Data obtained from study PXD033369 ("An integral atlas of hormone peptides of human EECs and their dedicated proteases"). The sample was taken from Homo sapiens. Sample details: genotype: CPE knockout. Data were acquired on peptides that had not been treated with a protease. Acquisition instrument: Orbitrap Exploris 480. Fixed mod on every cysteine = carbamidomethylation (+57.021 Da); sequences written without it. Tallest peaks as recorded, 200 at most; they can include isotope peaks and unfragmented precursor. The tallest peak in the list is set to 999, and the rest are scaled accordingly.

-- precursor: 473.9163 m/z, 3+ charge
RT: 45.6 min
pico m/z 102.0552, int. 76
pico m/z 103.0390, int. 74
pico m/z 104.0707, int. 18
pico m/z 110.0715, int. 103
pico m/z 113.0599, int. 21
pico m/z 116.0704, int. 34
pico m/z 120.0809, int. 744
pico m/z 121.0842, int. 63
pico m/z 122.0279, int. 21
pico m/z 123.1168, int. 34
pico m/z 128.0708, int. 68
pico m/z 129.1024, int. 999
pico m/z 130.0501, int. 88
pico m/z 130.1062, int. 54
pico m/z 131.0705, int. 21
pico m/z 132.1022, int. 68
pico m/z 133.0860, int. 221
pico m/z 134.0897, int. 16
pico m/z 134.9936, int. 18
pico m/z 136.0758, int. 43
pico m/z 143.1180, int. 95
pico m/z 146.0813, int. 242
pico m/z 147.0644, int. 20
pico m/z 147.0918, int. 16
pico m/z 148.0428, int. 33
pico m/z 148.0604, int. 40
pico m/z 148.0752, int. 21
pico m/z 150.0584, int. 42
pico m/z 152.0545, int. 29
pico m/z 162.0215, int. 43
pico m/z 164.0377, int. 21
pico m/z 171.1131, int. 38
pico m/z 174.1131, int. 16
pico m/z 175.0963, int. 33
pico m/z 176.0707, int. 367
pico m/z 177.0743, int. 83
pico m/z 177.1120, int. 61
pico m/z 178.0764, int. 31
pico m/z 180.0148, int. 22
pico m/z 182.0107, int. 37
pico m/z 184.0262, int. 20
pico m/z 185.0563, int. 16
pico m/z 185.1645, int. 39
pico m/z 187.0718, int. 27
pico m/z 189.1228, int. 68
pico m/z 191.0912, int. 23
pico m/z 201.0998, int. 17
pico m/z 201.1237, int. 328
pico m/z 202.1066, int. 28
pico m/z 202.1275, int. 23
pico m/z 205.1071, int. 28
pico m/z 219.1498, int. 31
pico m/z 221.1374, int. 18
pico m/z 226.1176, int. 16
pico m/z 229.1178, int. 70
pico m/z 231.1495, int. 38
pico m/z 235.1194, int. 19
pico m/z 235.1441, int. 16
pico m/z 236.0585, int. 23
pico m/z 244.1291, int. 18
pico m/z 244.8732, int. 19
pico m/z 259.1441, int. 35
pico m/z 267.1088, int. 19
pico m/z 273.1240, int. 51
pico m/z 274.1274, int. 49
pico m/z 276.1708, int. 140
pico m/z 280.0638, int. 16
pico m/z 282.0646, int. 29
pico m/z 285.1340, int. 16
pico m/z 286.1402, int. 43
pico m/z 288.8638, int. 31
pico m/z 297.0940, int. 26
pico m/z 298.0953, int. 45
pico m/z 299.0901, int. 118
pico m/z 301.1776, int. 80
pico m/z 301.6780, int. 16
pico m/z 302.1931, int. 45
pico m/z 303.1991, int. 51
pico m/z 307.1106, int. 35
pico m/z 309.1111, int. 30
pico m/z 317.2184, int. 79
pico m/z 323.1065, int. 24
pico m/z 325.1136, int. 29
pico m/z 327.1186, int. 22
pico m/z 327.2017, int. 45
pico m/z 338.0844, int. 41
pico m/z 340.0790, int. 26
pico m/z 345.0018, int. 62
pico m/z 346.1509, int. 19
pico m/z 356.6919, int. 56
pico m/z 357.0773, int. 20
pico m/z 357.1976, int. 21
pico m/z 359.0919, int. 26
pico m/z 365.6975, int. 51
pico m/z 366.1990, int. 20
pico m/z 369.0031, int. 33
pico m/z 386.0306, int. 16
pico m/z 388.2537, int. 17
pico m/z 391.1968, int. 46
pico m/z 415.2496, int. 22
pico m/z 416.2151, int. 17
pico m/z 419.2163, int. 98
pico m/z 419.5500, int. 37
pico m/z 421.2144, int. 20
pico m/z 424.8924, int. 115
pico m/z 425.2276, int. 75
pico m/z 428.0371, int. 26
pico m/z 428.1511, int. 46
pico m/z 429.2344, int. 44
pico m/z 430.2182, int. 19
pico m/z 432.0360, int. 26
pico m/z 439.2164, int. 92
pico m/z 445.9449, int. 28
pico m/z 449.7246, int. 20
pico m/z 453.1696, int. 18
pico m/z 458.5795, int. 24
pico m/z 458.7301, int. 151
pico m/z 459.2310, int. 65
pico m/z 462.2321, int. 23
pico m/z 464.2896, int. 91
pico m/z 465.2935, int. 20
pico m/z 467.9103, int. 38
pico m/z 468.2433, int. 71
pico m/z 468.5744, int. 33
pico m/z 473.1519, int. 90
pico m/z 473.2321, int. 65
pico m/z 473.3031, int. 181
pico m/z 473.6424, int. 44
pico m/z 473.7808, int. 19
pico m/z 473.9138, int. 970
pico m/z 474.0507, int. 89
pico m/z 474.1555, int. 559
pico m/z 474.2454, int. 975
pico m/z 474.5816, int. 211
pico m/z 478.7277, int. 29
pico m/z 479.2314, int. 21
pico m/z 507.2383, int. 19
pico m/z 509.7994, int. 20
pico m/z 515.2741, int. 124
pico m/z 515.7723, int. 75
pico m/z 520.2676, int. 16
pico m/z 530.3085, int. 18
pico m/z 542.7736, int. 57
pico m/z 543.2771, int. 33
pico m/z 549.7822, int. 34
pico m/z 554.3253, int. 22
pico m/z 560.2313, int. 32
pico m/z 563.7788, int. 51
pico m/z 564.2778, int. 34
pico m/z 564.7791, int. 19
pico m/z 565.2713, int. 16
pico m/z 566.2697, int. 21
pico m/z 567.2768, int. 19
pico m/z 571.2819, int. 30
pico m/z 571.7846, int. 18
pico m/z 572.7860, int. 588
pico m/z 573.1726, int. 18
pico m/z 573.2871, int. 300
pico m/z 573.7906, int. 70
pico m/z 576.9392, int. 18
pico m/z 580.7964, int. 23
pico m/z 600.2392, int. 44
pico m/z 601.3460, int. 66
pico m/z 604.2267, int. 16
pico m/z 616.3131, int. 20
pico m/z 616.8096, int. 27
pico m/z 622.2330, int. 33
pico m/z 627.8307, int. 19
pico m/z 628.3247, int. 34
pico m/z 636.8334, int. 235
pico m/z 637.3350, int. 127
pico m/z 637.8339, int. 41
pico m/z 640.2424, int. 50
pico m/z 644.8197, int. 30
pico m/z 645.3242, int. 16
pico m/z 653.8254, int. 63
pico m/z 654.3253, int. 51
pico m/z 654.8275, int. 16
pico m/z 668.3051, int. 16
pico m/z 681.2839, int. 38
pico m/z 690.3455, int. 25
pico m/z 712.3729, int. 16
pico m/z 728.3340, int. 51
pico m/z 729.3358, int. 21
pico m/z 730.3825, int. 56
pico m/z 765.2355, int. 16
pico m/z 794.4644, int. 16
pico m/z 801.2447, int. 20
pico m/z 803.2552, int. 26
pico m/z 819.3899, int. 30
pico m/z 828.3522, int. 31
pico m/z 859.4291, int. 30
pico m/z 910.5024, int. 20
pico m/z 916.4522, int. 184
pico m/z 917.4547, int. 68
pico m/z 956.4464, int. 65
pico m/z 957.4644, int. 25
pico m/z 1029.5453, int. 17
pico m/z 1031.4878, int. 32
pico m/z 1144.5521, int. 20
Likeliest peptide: FKDLGEEHFKGL 0.99
Elemental formula: C66H98N16O19
Theoretical neutral mass: 1418.7194 Da
Error: +5.4 ppm
Matched intensity: 49%
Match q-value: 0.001
Protein: Albumin (ALB, P02769)
Location: 35-46
Measured neutral mass: 1418.727 Da
Residues the ladder does not order: none
What each peak is: 474.25 is precursor 3+ M+1 | 473.91 is precursor 3+ | 120.08 is immonium F | 572.79 is y10 2+ | 573.29 is y10 2+ M+1 | 636.83 is y11 2+ | 474.58 is precursor 3+ M+2 | 916.45 is y8 | 458.73 is y8 2+ | 276.17 is b2 | 637.34 is y11 2+ M+1 | 515.27 is y9 2+ | 424.89 is y11 3+ | 110.07 is immonium H | 464.29 is y4 | 301.18 is y5 2+ | 317.22 is y3 | 102.06 is immonium E | 515.77 is y9 2+ M+1 | 425.23 is y11 3+ M+1 | 468.24 is precursor-NH3 3+ | 573.79 is y10 2+ M+2 | 189.12 is y2 | 132.10 is y1 | 917.45 is y8 M+1 | 601.35 is y5 | 459.23 is y8 2+ M+1 | 956.45 is b8 | 121.08 is immonium F M+1 | 730.38 is y6 | 356.69 is y6-H2O 2+ | 365.70 is y6 2+ | 563.78 is y10-H2O 2+ | 391.20 is b3 | 286.14 is int. DLG | 637.83 is y11 2+ M+2 | 171.11 is y2-H2O | 467.91 is precursor-H2O 3+ | 259.14 is b2-NH3 | 628.32 is y11-NH3 2+ | 564.28 is y10-H2O 2+ M+1 | 468.57 is precursor-NH3 3+ M+1 | 819.39 is b7 | 859.43 is y7 | 644.82 is b11 2+ | 478.73 is b8 2+ | 616.81 is b10 2+ M+1 | 690.35 is b6 | 479.23 is b8 2+ M+1 | 449.72 is y8-H2O 2+ | 465.29 is y4 M+1 | 421.21 is y7-H2O 2+ | 366.20 is y6 2+ M+1 | 616.31 is b10 2+ | 627.83 is y11-H2O 2+ | 564.78 is y10-H2O 2+ M+2 | 430.22 is y7 2+ | 453.17 is int. GEEH | 244.13 is b4-NH3 2+ | 1029.55 is y9 | 645.32 is b11 2+ M+1 | 301.68 is y5 2+ M+1 | 712.37 is y6-H2O